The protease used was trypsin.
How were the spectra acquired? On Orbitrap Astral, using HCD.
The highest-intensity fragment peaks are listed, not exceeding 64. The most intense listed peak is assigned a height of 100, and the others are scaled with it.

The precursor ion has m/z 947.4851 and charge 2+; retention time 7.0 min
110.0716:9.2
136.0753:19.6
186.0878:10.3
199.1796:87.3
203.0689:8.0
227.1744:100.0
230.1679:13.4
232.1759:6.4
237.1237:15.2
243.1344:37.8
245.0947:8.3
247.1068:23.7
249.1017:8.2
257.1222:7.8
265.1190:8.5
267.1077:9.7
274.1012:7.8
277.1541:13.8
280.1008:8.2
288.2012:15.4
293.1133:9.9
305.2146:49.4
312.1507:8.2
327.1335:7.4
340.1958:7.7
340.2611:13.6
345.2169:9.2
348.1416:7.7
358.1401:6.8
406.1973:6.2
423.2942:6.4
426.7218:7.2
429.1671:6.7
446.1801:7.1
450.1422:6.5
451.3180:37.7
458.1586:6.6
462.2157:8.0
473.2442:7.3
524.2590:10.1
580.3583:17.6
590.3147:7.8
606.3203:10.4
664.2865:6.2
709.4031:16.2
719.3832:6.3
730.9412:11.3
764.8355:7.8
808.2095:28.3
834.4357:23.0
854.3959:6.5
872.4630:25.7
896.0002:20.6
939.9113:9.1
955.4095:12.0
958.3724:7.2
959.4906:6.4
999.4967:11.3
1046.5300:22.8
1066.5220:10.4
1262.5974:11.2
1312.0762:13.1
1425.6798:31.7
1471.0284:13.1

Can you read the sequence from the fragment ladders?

Precursor m/z 947.4851 at 2+ works out to 1892.956 Da neutral mass.

y ladder as read from the C-terminus, with water plus a proton (19.018) as the base:
y1 451.3180: +432.3002 = K(+304.21)
y2 580.3583: +129.0403 = E
y3 709.4031: +129.0448 = E
y4 872.4630: +163.0599 = Y
y5 959.4906: +87.0276 = S
y6 1046.5300: +87.0394 = S
y8 1262.5974: +216.0674 = possibly D + T, or E + S (order not shown)
y9 1425.6798: +163.0824 = Y
Going from the last y ion to the whole peptide (MH+): 468.28 = a stretch of undetermined residues

b-ion series, N-terminus onward, starting at 1.007 (a proton):
b2 227.1744: +226.1671 = possibly L/I + L/I
b3 340.2611: +113.0867 = L/I

Joining the ladders at b 340.2611 and y 1425.6798: 129.03 = E

These singly charged ions give only part of the sequence: <gap 226.1671>LEY<gap 216.0674>SSYEEK[TMTpro]. Each L may be isoleucine.

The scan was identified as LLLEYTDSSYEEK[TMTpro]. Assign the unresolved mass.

LL accounts for the 226.1671 gap (calc. 226.168).
TD accounts for the 216.0674 gap (calc. 216.075).
The peptide's calculated mass is 1892.958 Da.

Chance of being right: 99%
What each peak is: 451.3180 is y1 +K[TMTpro]; 580.3583 is y2 +E; 709.4031 is y3 +E; 872.4630 is y4 +Y; 959.4906 is y5 +S; 1046.5300 is y6 +S; 1262.5974 is y8 +TD; 1425.6798 is y9 +Y; 227.1744 is b2 +LL; 340.2611 is b3 +L; 199.1796 is a2; 406.1973 is int LEY; 136.0753 is Y immonium; 305.2146 is whole tag